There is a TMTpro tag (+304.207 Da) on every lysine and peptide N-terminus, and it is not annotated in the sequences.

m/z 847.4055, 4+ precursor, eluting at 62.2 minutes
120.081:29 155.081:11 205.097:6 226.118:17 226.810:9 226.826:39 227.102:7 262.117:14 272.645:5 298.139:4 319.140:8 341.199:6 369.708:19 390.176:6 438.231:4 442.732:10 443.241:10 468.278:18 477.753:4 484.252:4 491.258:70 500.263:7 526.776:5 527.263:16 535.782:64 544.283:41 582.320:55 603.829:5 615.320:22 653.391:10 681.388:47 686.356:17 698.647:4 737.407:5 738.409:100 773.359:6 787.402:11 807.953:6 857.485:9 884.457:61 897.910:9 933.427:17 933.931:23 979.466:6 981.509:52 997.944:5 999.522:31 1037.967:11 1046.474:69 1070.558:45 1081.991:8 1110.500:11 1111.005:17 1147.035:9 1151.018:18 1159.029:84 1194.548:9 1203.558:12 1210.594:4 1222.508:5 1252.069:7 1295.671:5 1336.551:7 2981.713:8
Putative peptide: no reliable match

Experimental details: Protein cleavage by trypsin. The instrument in this experiment was Orbitrap Fusion Lumos.